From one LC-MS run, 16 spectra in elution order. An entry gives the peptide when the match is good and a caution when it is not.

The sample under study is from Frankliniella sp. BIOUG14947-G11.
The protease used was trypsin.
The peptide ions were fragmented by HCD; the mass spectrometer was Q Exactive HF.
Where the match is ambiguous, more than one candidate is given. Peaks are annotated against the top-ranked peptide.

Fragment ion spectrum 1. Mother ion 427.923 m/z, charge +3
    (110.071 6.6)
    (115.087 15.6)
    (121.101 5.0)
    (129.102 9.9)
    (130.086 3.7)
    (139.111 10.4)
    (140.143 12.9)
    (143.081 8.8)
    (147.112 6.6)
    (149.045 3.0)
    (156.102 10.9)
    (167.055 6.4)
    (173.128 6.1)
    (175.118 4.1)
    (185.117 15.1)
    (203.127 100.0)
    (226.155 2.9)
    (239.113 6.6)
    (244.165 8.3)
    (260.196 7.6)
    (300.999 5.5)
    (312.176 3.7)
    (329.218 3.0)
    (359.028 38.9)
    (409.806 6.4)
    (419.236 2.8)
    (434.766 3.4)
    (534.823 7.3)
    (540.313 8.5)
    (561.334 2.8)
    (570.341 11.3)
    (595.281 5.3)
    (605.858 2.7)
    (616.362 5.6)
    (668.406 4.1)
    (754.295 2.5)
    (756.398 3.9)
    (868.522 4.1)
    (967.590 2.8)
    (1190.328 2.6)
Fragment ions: 115.087: a2 | 129.102: y1-18 | 130.086: y1-17 | 143.081: b2 | 147.112: y1 | 226.155: y2-18 | 244.165: y2 | 434.766: y7(2+) | 534.823: y9(2+) | 540.313: y5 | 561.334: y10-18(2+) | 570.341: y10(2+) | 605.858: y11(2+) | 668.406: y6 | 868.522: y7 | 967.590: y8
Proposed peptide: AAATVK(lac)KPAQPK, probability 0.85

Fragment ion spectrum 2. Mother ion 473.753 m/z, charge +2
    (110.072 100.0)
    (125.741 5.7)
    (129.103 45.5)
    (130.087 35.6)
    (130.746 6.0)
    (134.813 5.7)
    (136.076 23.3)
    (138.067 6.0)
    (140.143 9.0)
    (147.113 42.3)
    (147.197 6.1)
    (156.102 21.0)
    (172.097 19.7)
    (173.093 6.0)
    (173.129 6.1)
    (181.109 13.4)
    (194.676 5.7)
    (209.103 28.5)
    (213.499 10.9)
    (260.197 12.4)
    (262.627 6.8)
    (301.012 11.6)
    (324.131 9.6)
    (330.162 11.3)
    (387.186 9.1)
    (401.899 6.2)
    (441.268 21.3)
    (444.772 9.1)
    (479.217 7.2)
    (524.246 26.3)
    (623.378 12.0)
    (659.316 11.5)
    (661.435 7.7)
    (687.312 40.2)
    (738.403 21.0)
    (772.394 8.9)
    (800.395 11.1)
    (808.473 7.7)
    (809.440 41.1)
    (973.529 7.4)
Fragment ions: 110.072: immonium H | 129.103: y1-18 | 130.087: y1-17 | 136.076: immonium Y | 147.113: y1 | 181.109: a2 | 209.103: b2 | 260.197: y2 | 262.627: b4(2+) | 324.131: b3 | 387.186: int ADK(lac) | 479.217: int DK(lac)Y | 524.246: b4 | 623.378: y4 | 659.316: a5 | 687.312: b5 | 738.403: y5 | 772.394: a6 | 800.395: b6 | 809.440: y6
Proposed peptide: HADK(lac)YLK, probability 0.90

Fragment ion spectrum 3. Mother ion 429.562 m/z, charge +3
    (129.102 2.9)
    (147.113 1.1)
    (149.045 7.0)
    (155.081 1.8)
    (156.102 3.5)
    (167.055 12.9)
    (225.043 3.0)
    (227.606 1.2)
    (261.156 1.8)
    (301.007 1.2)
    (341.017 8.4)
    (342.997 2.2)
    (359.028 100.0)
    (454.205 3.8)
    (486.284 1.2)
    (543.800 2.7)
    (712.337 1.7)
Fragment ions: 129.102: y1-18 | 147.113: y1 | 227.606: b4-18(2+) | 261.156: y2 | 454.205: b4-18 | 486.284: y8(2+) | 543.800: y9(2+)
Proposed peptide: EADRPGSK(lac)LNK, probability 0.35

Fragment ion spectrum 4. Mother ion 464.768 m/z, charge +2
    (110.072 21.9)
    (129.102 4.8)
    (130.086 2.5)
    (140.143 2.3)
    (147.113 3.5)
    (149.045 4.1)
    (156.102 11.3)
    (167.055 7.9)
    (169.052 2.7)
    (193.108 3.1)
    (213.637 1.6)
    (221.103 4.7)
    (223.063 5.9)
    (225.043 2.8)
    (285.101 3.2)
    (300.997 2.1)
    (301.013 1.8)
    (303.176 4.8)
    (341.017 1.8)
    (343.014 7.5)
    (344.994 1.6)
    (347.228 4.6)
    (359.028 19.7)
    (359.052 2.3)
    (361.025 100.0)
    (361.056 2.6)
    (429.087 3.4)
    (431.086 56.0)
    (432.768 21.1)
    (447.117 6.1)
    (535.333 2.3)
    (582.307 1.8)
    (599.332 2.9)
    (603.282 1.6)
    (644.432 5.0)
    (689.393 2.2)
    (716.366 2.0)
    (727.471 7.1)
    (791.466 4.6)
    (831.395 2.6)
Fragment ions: 110.072: immonium H | 129.102: y1-18 | 130.086: y1-17 | 147.113: y1 | 221.103: b2-64 | 285.101: b2 | 347.228: y2 | 432.768: parent-64(2+) | 582.307: b5 | 644.432: y5 | 727.471: y6-64 | 791.466: y6
Proposed peptide: HM(ox)LALK(lac)K, probability 0.40

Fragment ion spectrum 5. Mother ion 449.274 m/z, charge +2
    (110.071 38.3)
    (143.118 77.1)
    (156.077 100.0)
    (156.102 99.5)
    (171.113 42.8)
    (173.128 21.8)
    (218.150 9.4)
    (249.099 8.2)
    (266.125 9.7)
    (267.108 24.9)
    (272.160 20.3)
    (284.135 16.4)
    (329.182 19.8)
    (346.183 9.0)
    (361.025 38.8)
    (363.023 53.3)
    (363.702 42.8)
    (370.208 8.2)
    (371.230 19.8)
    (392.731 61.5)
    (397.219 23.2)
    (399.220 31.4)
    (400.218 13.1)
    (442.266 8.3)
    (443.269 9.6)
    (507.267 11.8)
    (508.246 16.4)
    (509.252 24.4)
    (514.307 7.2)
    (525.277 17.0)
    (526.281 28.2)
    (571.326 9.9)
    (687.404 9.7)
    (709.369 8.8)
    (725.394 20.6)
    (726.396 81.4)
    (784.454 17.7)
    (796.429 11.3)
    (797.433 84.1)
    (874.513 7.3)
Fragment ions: 272.160: y2-18 | 392.731: y7(2+) | 687.404: y6 | 784.454: y7
Proposed peptide: IPAKTPAK(lac), probability 0.30

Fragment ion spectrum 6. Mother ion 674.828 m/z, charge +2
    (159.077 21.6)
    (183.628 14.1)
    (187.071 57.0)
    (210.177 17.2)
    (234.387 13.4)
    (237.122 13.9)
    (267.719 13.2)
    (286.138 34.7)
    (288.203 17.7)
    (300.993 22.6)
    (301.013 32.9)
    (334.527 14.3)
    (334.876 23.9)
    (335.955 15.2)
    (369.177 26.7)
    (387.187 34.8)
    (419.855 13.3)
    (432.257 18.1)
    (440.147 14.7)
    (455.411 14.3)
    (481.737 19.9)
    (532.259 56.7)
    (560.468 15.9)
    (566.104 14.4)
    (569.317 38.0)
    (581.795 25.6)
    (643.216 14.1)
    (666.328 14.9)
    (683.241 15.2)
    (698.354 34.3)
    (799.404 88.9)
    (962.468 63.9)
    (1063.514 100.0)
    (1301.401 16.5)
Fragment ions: 159.077: a2 | 187.071: b2 | 286.138: b3 | 369.177: b4-18 | 387.187: b4 | 432.257: y3 | 481.737: y7(2+) | 532.259: y8(2+) | 569.317: y4 | 581.795: y9(2+) | 698.354: y5 | 799.404: y6 | 962.468: y7 | 1063.514: y8
Proposed peptide: DAVTYTEHAK(cm)R, probability 0.70

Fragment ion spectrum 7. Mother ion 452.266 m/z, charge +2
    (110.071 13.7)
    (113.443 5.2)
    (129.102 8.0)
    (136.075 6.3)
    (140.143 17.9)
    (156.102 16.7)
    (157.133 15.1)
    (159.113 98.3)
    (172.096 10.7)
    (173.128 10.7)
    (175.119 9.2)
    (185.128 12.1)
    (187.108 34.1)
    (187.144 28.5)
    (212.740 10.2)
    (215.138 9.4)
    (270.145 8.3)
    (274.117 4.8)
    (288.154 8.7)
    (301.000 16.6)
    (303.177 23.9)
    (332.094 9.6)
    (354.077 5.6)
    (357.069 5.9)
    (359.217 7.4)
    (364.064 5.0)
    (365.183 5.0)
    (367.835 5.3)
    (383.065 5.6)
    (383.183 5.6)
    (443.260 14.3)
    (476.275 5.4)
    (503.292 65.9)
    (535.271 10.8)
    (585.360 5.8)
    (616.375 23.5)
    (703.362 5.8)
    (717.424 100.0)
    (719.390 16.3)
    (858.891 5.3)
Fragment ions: 159.113: a2 | 175.119: y1 | 187.108: b2 | 187.144: int TI-28 | 215.138: int TI | 270.145: b3-18 | 288.154: b3 | 303.177: y3 | 359.217: y6(2+) | 443.260: parent-18(2+) | 503.292: y4 | 616.375: y5 | 717.424: y6
Proposed peptide: SVTIK(lac)AGR, probability 0.90

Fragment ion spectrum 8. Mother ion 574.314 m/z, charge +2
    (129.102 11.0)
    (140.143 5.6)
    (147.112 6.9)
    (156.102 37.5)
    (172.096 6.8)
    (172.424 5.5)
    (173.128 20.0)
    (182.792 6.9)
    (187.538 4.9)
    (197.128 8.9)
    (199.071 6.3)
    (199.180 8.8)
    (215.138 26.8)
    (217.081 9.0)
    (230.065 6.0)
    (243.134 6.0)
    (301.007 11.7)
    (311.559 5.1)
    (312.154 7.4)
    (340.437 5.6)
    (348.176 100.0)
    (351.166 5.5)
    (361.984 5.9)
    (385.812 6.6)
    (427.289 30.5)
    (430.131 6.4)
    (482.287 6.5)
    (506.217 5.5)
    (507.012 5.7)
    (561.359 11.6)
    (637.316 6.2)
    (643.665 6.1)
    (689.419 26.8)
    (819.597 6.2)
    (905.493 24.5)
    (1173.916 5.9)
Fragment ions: 129.102: y1-18 | 147.112: y1 | 215.138: a2 | 243.134: b2 | 312.154: b3-18 | 561.359: y4 | 689.419: y6 | 905.493: y8
Proposed peptide: EISEGALK(lac)TK, probability 0.40

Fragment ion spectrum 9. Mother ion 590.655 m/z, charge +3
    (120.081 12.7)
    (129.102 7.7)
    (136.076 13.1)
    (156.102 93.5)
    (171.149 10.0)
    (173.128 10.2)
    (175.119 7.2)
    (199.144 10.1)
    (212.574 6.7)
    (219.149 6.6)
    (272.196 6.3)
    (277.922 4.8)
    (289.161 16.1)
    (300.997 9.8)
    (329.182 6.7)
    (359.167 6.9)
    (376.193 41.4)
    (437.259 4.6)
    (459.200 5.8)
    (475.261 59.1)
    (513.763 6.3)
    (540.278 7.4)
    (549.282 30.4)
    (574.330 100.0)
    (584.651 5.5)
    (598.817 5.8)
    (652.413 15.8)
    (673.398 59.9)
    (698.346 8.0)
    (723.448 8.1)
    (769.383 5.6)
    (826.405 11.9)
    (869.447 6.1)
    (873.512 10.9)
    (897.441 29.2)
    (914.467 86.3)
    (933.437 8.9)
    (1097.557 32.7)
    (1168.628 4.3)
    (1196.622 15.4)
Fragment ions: 171.149: int VV-28 | 175.119: y1 | 199.144: int VV | 289.161: y3 | 329.182: int GAK(lac) | 359.167: b3 | 376.193: y4 | 437.259: y8(2+) | 475.261: y5 | 540.278: b10-18(2+) | 549.282: b10(2+) | 574.330: y6 | 584.651: parent-18(3+) | 598.817: b11(2+) | 673.398: y7 | 698.346: b6 | 769.383: b7 | 826.405: b8 | 869.447: a9 | 873.512: y8 | 897.441: b9 | 1097.557: b10 | 1168.628: a11 | 1196.622: b11
Proposed peptide: SDRPELAGAK(lac)VVVSGGR, probability 0.90

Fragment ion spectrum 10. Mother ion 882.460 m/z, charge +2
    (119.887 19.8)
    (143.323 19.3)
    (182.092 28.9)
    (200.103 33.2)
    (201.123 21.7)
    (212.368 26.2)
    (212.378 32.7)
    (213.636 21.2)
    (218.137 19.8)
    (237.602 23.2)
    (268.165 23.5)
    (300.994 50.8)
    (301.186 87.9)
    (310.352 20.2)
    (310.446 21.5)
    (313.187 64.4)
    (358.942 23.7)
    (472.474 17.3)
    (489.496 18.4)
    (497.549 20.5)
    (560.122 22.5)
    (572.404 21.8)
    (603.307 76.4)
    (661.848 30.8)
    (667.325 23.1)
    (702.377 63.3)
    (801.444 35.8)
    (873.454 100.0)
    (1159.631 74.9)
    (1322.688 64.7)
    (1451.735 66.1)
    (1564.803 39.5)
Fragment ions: 182.092: b2-18 | 200.103: b2 | 301.186: y3 | 313.187: b3 | 603.307: y7 | 661.848: y13(2+) | 702.377: y8 | 801.444: y9 | 873.454: parent-18(2+) | 1159.631: y12 | 1322.688: y13 | 1451.735: y14 | 1564.803: y15
Proposed peptide: QAIEYGTK(lac)VVGGSTPGK, probability 0.80

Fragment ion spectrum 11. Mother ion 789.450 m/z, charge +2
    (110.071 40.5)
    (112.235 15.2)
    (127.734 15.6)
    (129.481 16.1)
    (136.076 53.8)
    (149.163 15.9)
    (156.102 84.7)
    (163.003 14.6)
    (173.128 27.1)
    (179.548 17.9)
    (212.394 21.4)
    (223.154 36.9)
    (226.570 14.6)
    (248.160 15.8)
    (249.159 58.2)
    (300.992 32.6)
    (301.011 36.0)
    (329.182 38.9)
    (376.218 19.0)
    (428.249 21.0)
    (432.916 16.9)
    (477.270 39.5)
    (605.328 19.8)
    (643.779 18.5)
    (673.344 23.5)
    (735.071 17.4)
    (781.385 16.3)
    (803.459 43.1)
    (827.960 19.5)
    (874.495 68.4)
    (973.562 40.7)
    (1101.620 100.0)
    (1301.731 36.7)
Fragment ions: 136.076: immonium Y | 248.160: y2 | 249.159: a2 | 329.182: int K(lac)GA | 376.218: y3 | 428.249: int K(lac)GAV | 477.270: b3 | 605.328: b5 | 803.459: y8 | 874.495: y9 | 973.562: y10 | 1101.620: y12 | 1301.731: y13
Proposed peptide: YIK(lac)GAVASGALVQTK, probability 0.90

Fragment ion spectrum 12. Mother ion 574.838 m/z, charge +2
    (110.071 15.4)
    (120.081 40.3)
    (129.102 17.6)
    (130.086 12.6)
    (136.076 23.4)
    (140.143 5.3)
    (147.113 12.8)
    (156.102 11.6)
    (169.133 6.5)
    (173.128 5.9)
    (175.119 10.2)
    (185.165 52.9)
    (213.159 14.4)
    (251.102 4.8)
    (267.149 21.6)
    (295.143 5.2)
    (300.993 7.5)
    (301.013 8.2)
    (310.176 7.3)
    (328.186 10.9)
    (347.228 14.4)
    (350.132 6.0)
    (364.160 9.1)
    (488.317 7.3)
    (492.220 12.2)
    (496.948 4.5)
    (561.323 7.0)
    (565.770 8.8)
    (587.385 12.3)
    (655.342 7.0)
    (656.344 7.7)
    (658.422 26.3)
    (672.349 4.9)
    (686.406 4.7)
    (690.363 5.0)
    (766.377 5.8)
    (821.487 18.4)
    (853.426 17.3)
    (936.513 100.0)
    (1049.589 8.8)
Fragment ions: 136.076: immonium Y | 175.119: y1 | 185.165: a2 | 213.159: b2 | 310.176: b3-18 | 328.186: b3 | 350.132: int DYA | 488.317: y3 | 587.385: y4 | 658.422: y5 | 821.487: y6 | 936.513: y7 | 1049.589: y8
Proposed peptide: VIDYAVK(lac)IR, probability 0.90

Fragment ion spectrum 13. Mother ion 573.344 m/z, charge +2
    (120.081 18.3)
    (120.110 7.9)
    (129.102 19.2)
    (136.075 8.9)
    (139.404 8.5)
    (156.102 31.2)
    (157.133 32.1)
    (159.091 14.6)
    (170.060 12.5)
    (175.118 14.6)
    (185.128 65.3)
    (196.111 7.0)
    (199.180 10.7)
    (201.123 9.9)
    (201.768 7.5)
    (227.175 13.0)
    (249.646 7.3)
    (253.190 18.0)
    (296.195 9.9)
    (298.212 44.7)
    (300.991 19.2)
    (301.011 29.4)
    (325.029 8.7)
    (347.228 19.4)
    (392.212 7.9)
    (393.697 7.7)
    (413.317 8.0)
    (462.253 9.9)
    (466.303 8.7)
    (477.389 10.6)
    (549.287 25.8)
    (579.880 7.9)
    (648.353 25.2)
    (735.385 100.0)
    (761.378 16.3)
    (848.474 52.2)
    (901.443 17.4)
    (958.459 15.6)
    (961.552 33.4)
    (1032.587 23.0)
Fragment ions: 129.102: y1-18 | 157.133: a2 | 185.128: b2 | 199.180: int LL-28 | 201.123: int LS | 227.175: int LL | 298.212: b3 | 347.228: y2 | 462.253: y3 | 549.287: y4 | 648.353: y5 | 735.385: y6 | 848.474: y7 | 961.552: y8 | 1032.587: y9
Proposed peptide: LALLSVSDK(lac)K, probability 0.65 or LALLSVSDKK(lac), probability 0.05
The peaks do not settle the modification site.

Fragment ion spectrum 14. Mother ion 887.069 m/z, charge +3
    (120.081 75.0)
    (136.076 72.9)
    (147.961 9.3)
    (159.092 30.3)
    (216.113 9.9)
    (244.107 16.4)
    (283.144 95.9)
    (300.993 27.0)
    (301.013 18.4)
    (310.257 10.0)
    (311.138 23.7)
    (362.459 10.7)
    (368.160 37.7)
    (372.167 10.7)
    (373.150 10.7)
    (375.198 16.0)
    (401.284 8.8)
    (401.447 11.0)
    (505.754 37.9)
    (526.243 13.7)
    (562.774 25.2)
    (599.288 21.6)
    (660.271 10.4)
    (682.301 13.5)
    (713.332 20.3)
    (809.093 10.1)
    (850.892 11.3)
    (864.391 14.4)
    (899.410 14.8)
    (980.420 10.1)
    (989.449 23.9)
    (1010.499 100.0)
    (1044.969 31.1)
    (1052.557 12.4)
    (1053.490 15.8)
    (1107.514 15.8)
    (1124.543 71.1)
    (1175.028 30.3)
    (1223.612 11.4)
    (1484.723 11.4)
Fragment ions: 120.081: immonium F | 136.076: immonium Y | 159.092: immonium W | 216.113: int GW-28 | 244.107: int GW | 283.144: a2 | 311.138: b2 | 368.160: b3 | 372.167: int GWQ | 375.198: y3 | 505.754: y8(2+) | 562.774: y9(2+) | 599.288: y5 | 682.301: b5 | 713.332: y6 | 899.410: y15-17(2+) | 989.449: y16(2+) | 1010.499: y8 | 1044.969: y17-17(2+) | 1053.490: y17(2+) | 1107.514: y9-17 | 1124.543: y9 | 1175.028: y19(2+) | 1223.612: y10 | 1484.723: y12
Proposed peptide: YFGWQYNSENFVNPK(lac)NSHNNK, probability 0.90

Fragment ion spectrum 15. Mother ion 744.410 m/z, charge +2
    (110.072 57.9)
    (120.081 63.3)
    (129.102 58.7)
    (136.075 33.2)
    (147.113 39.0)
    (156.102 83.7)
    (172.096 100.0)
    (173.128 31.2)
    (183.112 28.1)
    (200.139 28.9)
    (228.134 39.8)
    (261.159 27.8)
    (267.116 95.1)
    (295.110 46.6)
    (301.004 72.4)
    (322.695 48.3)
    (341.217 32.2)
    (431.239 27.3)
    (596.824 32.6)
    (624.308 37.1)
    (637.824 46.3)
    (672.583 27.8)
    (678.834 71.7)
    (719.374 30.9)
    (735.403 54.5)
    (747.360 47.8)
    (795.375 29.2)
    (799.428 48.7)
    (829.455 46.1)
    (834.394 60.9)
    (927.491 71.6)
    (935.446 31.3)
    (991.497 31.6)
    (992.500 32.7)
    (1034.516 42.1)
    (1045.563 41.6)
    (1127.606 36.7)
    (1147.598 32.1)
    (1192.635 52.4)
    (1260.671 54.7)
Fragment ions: 120.081: immonium F | 129.102: y1-18 | 147.113: y1 | 200.139: a2 | 228.134: b2 | 341.217: b3 | 719.374: y7 | 735.403: parent-18(2+) | 834.394: y8 | 1034.516: y9 | 1147.598: y10 | 1260.671: y11
Proposed peptide: QVLLK(lac)DGPEAFAK, probability 0.90

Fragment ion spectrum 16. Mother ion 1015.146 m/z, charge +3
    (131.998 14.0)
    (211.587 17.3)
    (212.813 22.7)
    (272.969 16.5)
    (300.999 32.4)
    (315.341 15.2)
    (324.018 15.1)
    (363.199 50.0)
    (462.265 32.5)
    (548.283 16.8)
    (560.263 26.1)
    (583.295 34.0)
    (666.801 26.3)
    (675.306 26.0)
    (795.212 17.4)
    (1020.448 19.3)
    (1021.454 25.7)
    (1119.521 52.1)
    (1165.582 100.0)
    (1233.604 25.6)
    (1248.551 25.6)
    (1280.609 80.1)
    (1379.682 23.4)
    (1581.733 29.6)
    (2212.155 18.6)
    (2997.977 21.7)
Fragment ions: 363.199: y3 | 462.265: y4 | 583.295: y10(2+) | 1165.582: y10 | 1280.609: y11 | 1379.682: y12 | 1581.733: y14
Proposed peptide: HPPK(hib)N(deam)WGDVETLSDVDPTNEYVVSTR at M+1, probability 0.35